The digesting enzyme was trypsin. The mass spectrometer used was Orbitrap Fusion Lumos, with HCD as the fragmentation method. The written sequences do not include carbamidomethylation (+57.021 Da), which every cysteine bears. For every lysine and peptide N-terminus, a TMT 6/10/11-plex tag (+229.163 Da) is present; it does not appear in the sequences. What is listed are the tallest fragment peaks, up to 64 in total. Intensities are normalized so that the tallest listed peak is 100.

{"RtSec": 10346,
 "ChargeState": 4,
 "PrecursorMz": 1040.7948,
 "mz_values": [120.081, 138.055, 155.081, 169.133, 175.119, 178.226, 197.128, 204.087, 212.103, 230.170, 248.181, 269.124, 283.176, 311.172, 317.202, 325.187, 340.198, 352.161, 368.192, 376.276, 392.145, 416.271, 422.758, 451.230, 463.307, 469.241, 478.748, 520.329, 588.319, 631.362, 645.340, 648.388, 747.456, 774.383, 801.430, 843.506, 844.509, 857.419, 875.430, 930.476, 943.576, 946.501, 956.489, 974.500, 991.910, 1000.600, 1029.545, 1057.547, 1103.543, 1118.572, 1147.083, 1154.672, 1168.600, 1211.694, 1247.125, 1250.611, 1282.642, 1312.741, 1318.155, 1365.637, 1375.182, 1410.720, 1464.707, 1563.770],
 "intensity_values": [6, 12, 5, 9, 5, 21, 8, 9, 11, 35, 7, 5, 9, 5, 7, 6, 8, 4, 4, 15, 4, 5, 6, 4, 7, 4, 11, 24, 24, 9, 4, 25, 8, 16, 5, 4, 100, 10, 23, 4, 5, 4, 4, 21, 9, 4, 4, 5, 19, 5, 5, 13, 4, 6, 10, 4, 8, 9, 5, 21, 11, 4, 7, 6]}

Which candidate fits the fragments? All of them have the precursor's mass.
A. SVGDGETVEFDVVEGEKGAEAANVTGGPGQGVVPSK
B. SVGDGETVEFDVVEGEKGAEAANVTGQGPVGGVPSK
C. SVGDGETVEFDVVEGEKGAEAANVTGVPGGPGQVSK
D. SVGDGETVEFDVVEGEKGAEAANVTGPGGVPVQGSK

Answer D: SVGDGETVEFDVVEGEKGAEAANVTGPGGVPVQGSK. Matched b and y ion counts: 25 for A, 23 for B, 26 for C and 30 for D.

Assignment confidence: firm
Assignments:
mz,ion
120.081,imm. F
155.081,GP internal
169.133,VP-CO internal
197.128,VP internal
212.103,GPG internal
230.170,cleaved tag
269.124,GPGG internal
311.172,PGGV internal
317.202,b1
325.187,PVQ internal
376.276,y1
392.145,EFD internal
416.271,b2
422.758,y6 2+
463.307,y2
469.241,PVQGS internal
520.329,y3
588.319,b4
631.362,y4-NH3
645.340,b5
648.388,y4
747.456,y5
774.383,b6
844.509,y6
857.419,b7-H2O
875.430,b7
943.576,y7
946.501,a8
956.489,b8-H2O
974.500,b8
1000.600,y8
1103.543,b9
1118.572,b17 2+
1147.083,b18 2+
1154.672,y10
1211.694,y11
1247.125,b20 2+
1250.611,b10
1282.642,b21 2+
1312.741,y12
1318.155,b22 2+
1365.637,b11
1375.182,b23 2+
1464.707,b12
1563.770,b13